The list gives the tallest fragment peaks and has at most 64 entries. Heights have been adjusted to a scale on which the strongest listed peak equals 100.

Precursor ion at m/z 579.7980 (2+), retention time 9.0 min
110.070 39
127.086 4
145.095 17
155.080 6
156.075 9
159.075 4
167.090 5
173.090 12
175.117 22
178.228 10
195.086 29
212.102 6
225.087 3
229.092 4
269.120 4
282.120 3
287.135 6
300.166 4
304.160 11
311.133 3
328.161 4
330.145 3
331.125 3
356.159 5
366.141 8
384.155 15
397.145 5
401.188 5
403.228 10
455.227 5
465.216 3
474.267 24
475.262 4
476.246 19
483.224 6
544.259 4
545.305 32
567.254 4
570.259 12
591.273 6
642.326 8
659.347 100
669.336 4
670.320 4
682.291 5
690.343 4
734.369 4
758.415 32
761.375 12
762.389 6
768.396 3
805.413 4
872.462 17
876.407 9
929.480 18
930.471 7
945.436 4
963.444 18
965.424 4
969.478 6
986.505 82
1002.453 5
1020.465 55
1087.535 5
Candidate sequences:
  ATGGNVNAAVER (almost certain)
Formula: C46H79N17O18
Calculated mass: 1157.5789 Da
Mass error: +2.2 ppm
Intensity explained: 57%
Bonds covered: 11 of 11
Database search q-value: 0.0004
Source protein: Uncharacterized protein (I4F81_001853, A0ACC3BNC6)
Residues: 605-616
Precursor neutral mass: 1157.581 Da
Order not fixed by the main ion series: none
Annotated peaks: 175.117 (y1) | 304.160 (y2) | 403.228 (y3) | 474.267 (y4) | 545.305 (y5) | 659.347 (y6) | 758.415 (y7) | 872.462 (y8) | 929.480 (y9) | 986.505 (y10) | 1087.535 (y11) | 173.090 (b2) | 287.135 (b4) | 642.326 (y6-NH3) | 969.478 (y10-NH3) | 155.080 (b2-H2O) | 212.102 (b3-H2O) | 269.120 (b4-H2O) | 384.155 (b5-NH3) | 483.224 (b6-NH3) | 145.095 (a2) | 159.075 (int. TG) | 229.092 (int. GGN) | 328.161 (int. NVN)

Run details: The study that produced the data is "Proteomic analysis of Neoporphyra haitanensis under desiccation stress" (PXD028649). The sample analysed here came from Pyropia haitanensis. The protease here was trypsin. Acquisition: HCD on Orbitrap Fusion Lumos.